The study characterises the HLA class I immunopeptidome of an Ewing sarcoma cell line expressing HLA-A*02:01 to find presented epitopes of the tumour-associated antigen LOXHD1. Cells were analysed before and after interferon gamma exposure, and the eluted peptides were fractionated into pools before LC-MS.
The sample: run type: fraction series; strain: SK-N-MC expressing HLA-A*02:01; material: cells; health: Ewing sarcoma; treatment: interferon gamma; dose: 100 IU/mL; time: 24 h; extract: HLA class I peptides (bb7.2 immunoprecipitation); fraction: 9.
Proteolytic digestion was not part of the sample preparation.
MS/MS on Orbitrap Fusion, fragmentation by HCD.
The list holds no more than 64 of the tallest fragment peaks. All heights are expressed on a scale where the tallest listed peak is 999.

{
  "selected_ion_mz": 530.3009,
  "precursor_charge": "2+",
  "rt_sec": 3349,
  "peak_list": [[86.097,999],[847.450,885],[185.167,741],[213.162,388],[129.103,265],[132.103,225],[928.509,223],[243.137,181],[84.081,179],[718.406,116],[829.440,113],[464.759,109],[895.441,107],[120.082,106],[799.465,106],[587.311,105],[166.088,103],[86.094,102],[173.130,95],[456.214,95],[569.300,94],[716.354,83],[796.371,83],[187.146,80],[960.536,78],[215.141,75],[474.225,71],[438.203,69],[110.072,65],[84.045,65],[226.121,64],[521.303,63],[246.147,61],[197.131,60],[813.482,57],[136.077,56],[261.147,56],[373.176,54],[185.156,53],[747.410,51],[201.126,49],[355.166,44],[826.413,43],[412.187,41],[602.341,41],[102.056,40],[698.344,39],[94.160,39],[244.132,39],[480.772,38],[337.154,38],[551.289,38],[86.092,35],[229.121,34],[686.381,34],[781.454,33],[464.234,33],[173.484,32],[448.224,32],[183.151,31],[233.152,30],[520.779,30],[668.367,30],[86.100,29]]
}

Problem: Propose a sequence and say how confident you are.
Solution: VIEDKTIEL, 98%

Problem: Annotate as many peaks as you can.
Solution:
m/z 84.045: imm. E-H2O
m/z 84.081: imm. K-NH3
m/z 86.097: imm. L/I
m/z 102.056: imm. E
m/z 132.103: y1
m/z 185.167: a2
m/z 187.146: internal-TI-CO
m/z 197.131: internal-TI-H2O
m/z 213.162: b2
m/z 215.141: internal-TI
m/z 243.137: y2-H2O
m/z 244.132: internal-DK
m/z 261.147: y2
m/z 355.166: internal-EDK-H2O
m/z 373.176: internal-EDK
m/z 464.759: b8^2
m/z 474.225: internal-EDKT
m/z 480.772: y8^2
m/z 521.303: precursor-H2O^2
m/z 668.367: b6-H2O
m/z 686.381: b6
m/z 718.406: y6
m/z 781.454: b7-H2O
m/z 799.465: b7
m/z 829.440: y7-H2O
m/z 847.450: y7
m/z 928.509: b8
m/z 960.536: y8

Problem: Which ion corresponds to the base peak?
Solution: The peak at m/z 86.097 belongs to imm. L/I, i.e. the immonium ion of leucine or isoleucine.